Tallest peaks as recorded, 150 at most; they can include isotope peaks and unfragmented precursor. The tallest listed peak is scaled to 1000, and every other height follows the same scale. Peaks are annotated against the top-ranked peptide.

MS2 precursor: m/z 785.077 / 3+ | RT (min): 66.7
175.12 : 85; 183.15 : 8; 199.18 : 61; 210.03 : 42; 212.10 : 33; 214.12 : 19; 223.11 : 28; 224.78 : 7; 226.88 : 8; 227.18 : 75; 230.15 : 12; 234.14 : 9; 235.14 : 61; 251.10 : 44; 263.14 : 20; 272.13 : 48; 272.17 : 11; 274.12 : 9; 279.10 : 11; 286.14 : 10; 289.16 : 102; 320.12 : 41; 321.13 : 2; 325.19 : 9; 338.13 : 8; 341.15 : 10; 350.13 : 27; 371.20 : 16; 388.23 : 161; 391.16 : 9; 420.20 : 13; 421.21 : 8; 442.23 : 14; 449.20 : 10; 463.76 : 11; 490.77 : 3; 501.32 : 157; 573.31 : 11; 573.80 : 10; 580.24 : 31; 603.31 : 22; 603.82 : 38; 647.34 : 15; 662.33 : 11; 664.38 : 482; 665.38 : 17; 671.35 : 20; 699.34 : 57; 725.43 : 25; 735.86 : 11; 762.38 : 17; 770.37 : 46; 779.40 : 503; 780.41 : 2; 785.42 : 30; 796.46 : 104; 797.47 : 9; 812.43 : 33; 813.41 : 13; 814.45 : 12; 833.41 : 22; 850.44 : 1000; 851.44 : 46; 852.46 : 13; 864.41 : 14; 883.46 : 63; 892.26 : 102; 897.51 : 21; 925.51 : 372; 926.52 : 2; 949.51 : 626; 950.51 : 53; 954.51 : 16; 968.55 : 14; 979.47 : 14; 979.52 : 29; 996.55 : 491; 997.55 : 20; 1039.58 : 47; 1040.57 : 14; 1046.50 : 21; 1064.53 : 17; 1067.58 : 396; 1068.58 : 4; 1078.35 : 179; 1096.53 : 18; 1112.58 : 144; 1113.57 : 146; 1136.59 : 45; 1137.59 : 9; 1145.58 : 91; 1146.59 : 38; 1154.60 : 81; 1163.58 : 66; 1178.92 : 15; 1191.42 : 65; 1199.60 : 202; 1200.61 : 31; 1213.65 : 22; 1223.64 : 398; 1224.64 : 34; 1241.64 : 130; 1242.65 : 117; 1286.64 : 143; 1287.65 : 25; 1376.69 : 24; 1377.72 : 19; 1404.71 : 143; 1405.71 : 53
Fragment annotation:
y1 175.12
y2 289.16
y3 388.23
y4 501.32
y5 664.38
y6 779.40
y7 850.44
y8 949.51
y9 1112.58
y10 1199.60
y11 1286.64
b2 227.18
b6 725.43
b7 796.46
b8 925.51
b9 996.55
b10 1067.58
b12 1241.64
b13 1404.71
y2-NH3 272.13
y3-NH3 371.20
y5-NH3 647.34
y6-NH3 762.38
y7-NH3 833.41
y14-H2O++ 770.37
b9-NH3 979.52
b11-H2O 1136.59
b12-H2O 1223.64
a2 199.18
a8 897.51
a9 968.55
a10 1039.58
a12 1213.65
internal VN 214.12
internal SY-CO 223.11
internal YV-CO 235.14
internal SY 251.10
internal YV 263.14
internal DY 279.10
internal VAD 286.14
internal SSY-H2O 320.12
internal SSY 338.13
internal ADY 350.13
internal SYVA 421.21
internal SSY-H2O isotope 321.13
y5 isotope 665.38
y6 isotope 780.41
b7 isotope 797.47
y7 isotope 851.44
b8 isotope 926.52
y8 isotope 950.51
b9 isotope 997.55
b10 isotope 1068.58
b11-H2O isotope 1137.59
y10 isotope 1200.61
b12-H2O isotope 1224.64
b12 isotope 1242.65
y11 isotope 1287.65
b13 isotope 1405.71
Leading candidate: LIIRDNAEAASSYVADYIVNR [99%]
Modified residues: none
Elemental formula: C103H165N29O34
Theoretical neutral mass: 2352.2074 Da
Explained intensity: 82%
Bond coverage: 16 of 20
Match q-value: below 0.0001
From protein: glucosamine-6-phosphate deaminase (SMACR_03835, A0A8S8ZHP8)
Position in protein: 3-23
Taxon: Sordaria macrospora
Observed mass: 2352.209 Da

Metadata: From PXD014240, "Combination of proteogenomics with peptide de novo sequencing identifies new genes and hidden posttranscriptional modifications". Taxonomy: Sordaria macrospora. Conditions of this sample: strain: R19027 (wild type); genotype: wild type; genome: PRJNA391581; material: mycelium; time: 7 days; medium: BMM liquid medium; method: trypsin digestion, pH 8. Protease: trypsin.